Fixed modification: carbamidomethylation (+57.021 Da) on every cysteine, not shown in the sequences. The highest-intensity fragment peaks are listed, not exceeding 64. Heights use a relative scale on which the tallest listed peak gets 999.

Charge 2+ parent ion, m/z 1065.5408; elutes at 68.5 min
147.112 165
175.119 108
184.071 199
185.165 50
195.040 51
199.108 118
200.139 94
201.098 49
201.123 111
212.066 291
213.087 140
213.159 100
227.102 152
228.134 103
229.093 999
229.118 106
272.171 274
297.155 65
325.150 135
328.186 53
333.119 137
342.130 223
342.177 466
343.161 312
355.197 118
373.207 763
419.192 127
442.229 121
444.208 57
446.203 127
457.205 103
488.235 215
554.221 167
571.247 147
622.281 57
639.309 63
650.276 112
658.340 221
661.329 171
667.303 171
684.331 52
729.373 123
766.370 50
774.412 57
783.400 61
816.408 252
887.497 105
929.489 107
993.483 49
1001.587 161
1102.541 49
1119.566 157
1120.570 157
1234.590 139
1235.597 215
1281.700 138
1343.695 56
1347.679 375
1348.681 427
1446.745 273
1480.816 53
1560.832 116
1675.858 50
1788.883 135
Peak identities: 147.112 (y(1)+), 373.207 (y(3)+), 488.235 (y(4)+), 658.340 (y(6)+), 729.373 (y(7)+), 816.408 (y(8)+), 929.489 (y(9)+), 1119.566 (y(10)+), 1234.590 (y(11)+), 1347.679 (y(12)+), 1446.745 (y(13)+), 1788.883 (y(16)+), 229.093 (b(2)+), 342.177 (b(3)+), 571.247 (b(5)+), 684.331 (b(6)+), 783.400 (b(7)+), 355.197 (y(3)-H2O+), 1102.541 (y(10)-NH3+), 212.066 (b(2)-NH3+), 325.150 (b(3)-NH3+), 554.221 (b(5)-NH3+), 667.303 (b(6)-NH3+), 766.370 (b(7)-NH3+), 201.098 (a(2)+), 185.165 (internal LV-CO), 199.108 (internal PE-CO), 200.139 (internal NI-CO), 201.123 (internal LS), 213.087 (internal DP), 213.159 (internal LV), 227.102 (internal PE), 228.134 (internal NI), 229.118 (internal DL), 328.186 (internal DLV), 342.130 (internal DPE), 343.161 (internal IND), 419.192 (internal IDW[Trp->Kynurenin]), 442.229 (internal NDLV), 457.205 (internal NIND), 1120.570 (y(10)+ isotope), 1348.681 (y(12)+ isotope)
Call: NNINDLVIDW[Trp->Kynurenin]LSAGLDPEK
Estimated confidence: 90%
Alternatives: none
Chemical formula: C93H148N24O33; Monoisotopic mass: 2129.0641 Da; Intensity explained: 77%; Bonds covered: 14 of 18; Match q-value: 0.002; Species: Acetivibrio thermocellus; Neutral mass: 2129.067 Da; Residues the ladder does not order: N4-D5, G14-L15, P17-E18

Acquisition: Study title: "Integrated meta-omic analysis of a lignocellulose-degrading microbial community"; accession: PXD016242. Sample details: organism: SEM1b microbial consortium (Ruminiclostridium thermocellum, Coprothermobacter proteolyticus, Methanothermobacter thermautotrophicus and others); material: cells from culture; medium: spruce cellulose medium; time: 13 h. Protease for the digest: trypsin. Instrument and fragmentation method: Q Exactive, HCD.